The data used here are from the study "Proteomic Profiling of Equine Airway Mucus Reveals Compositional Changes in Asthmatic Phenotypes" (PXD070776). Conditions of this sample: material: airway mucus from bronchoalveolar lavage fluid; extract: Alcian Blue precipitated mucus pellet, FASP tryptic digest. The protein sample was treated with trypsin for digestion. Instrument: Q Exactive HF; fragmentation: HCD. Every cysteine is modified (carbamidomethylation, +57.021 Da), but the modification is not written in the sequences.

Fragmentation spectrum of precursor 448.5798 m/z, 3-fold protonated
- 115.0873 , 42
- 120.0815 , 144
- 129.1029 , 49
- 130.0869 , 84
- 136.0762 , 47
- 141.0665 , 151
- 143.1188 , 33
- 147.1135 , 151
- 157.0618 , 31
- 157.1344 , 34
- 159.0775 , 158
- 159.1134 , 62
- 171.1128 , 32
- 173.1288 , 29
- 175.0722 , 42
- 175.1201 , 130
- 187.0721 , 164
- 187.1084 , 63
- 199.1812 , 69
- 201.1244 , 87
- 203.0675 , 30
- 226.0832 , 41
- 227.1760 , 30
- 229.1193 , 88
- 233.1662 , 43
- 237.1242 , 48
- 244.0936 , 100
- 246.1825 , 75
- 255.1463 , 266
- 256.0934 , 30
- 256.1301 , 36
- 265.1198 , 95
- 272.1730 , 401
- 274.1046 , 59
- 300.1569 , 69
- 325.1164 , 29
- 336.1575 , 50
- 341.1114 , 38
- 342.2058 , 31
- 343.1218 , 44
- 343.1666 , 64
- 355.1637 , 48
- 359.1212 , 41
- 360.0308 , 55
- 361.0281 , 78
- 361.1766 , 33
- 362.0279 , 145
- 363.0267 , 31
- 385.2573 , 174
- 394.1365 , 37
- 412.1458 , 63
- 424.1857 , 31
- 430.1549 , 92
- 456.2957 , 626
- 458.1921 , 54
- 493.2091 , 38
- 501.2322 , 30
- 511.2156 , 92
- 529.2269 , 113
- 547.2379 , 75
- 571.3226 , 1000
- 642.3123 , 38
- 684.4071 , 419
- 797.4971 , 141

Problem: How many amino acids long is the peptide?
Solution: A total of 13 residues.

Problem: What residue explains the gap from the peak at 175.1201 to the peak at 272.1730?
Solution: The separation is 97.0529, consistent with proline (P) at residue mass 97.0528.

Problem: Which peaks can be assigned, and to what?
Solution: 571.3226: y5, 456.2957: y4, 684.4071: y6, 272.1730: y2, 255.1463: y2-NH3, 385.2573: y3, 187.0721: b2, 159.0775: a2, 797.4971: y7, 175.1201: y1, 529.2269: b6-H2O, 430.1549: b5-H2O, 229.1193: LD internal, 201.1244: LD-CO internal, 547.2379: b6, 199.1812: LL-CO internal, 300.1569: LDA internal, 187.1084: SV internal, 159.1134: SV-CO internal, 274.1046: b3, 175.0722: SS internal, 642.3123: b7-H2O, 361.1766: SSSV internal, 157.0618: SS-H2O internal, 342.2058: LLD internal, 256.0934: b3-H2O, 227.1760: LL internal, 203.0675: DS internal

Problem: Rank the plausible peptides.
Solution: ADSSSVLLDAIPR 99%

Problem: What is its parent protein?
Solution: UPAR/Ly6 domain-containing protein (F7C456), residues 87 to 99 (other genes whose proteins hold it: 2).